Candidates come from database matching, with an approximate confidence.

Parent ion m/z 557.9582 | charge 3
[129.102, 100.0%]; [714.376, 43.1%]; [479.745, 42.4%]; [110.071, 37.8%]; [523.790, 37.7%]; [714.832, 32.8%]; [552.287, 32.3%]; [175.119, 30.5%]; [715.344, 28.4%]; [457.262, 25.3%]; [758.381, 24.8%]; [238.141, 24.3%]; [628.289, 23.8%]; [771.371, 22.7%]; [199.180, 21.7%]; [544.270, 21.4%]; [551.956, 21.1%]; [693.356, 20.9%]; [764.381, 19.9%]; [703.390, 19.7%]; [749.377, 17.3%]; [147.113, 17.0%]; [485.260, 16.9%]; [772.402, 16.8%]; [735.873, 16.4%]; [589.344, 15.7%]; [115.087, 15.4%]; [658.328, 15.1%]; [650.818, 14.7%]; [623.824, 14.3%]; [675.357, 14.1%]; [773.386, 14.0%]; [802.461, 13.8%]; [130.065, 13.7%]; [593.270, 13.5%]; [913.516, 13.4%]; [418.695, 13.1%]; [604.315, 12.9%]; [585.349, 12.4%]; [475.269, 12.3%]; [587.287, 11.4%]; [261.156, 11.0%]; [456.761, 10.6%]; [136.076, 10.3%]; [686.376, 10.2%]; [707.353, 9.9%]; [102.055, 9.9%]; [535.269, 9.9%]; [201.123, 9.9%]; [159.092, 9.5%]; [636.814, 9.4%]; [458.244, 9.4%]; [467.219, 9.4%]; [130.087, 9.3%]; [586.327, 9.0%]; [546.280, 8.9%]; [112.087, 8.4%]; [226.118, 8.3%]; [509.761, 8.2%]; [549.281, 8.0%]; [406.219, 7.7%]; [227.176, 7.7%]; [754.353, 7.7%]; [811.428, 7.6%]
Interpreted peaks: y1 = 175.119, y4 = 475.269, y4^2+ = 238.141, y5 = 604.315, y6 = 675.357, y8^2+ = 479.745, y9^2+ = 544.270, b2 = 227.176, b6 = 714.376, b7 = 811.428, b7^2+ = 406.219, b13^2+ = 749.377, y4-18 = 457.262, y4-17 = 458.244, y5-17 = 587.287, y6-17 = 658.328, y9-18^2+ = 535.269, y10-17^2+ = 593.270, y12-17^2+ = 714.832, y13-17^2+ = 771.371, a2 = 199.180, p-18^3+ = 551.956, p-17^3+ = 552.287, internal LS = 201.123, imm. E = 102.055, imm. R-17 = 112.087, imm. W = 159.092
ID: LLSRDEPWAESGRR
How sure: 99%
Modifications: none; Molecular formula: C71H114N24O23; Calculated mass: 1670.8489 Da; Matched intensity: 43%; Bond coverage: 8 of 13; Measured neutral mass: 1670.853 Da; Residues whose order the peaks leave open: S3-D5, S11-R13

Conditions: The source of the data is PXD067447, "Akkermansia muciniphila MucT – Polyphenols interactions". Organism of origin: Akkermansia muciniphila ATCC BAA-835. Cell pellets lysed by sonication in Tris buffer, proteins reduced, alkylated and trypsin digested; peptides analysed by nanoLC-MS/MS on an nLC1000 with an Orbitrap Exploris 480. Sample details: strain: MucT (ATCC BAA-835); material: cells; medium: basal medium; treatment: vehicle control; time: 21 h. Proteolysis: trypsin. Note that the data were acquired on Orbitrap Exploris 480 with HCD fragmentation.